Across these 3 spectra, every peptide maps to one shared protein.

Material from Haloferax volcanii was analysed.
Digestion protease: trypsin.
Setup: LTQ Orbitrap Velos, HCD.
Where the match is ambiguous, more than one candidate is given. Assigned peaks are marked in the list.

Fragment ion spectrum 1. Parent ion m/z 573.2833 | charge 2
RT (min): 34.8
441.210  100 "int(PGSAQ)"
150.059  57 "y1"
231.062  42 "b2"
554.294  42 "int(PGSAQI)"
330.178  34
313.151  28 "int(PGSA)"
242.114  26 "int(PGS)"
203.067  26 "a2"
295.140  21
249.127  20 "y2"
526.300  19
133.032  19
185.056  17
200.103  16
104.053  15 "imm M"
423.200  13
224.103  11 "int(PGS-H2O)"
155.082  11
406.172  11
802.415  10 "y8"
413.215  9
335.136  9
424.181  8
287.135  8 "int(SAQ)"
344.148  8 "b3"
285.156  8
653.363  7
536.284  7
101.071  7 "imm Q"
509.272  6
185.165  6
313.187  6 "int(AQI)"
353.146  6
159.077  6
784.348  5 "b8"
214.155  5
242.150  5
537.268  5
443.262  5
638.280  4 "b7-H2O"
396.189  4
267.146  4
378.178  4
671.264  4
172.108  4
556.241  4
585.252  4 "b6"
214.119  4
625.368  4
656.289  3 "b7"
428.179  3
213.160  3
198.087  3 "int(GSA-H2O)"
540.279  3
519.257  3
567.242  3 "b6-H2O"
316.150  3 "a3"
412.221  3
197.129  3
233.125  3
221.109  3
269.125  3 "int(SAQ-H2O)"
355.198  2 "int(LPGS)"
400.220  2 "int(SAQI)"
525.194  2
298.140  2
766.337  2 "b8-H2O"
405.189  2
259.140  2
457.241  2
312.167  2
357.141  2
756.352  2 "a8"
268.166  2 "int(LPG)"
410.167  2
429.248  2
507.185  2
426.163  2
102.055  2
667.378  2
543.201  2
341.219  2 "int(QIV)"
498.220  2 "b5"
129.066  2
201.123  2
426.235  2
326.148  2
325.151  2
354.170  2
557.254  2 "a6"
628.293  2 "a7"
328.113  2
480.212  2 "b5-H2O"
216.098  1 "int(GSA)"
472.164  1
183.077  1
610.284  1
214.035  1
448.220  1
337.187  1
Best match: DDLPGSAQIVM - high

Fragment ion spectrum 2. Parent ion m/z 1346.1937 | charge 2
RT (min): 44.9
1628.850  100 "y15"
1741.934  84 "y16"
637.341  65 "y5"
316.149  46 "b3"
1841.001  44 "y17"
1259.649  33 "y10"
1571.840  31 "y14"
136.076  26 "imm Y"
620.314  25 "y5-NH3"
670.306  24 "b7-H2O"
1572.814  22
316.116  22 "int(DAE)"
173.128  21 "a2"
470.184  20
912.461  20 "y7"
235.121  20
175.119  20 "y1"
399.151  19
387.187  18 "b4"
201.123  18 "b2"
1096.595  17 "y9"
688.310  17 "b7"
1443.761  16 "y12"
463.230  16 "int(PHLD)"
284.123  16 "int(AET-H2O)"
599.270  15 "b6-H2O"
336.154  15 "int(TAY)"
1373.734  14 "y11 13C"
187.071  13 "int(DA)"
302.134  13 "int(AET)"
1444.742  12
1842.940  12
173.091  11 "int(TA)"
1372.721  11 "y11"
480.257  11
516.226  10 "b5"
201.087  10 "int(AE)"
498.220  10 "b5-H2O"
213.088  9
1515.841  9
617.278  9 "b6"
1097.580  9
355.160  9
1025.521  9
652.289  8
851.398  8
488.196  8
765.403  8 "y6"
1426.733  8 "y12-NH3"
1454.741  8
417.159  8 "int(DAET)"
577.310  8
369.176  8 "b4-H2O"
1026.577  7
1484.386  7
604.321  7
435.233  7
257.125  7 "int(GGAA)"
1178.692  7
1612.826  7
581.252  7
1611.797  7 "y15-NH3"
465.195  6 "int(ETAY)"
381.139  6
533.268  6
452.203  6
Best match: SLDAETAYVIGGAAIYALFQPHLDR - very high

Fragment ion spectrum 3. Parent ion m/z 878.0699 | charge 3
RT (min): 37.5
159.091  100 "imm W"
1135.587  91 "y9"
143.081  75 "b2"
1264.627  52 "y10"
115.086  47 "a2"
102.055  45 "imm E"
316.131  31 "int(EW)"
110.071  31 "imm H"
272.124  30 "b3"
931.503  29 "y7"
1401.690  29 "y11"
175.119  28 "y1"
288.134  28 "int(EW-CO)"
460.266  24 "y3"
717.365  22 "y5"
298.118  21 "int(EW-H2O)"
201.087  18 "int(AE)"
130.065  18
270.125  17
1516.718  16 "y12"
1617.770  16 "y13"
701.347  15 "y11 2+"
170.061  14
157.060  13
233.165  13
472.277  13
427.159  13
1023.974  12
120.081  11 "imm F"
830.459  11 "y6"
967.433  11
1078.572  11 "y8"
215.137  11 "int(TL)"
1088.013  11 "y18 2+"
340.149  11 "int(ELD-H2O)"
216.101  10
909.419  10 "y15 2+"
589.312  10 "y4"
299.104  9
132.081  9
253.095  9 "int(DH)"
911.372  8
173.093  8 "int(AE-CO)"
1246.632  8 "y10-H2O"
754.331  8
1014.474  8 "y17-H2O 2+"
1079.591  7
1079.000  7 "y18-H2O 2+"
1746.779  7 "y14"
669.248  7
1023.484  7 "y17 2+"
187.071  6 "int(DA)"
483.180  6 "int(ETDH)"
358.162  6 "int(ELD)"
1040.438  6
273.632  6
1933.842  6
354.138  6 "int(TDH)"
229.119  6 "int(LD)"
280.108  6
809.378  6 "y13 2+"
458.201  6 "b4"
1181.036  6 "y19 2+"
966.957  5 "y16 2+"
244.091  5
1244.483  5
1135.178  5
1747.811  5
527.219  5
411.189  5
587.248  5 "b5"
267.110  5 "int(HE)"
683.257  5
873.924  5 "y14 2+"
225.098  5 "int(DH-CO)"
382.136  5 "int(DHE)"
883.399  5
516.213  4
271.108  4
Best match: AAEWELDAETDHEGFTLQEWVR - very high

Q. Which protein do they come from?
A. Dihydrofolate reductase HdrA (hdrA, P15093).

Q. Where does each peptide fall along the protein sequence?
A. DDLPGSAQIVM (54-64), SLDAETAYVIGGAAIYALFQPHLDR (91-115), AAEWELDAETDHEGFTLQEWVR (136-157).

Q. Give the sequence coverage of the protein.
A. Coverage = 58/162 residues = 36%.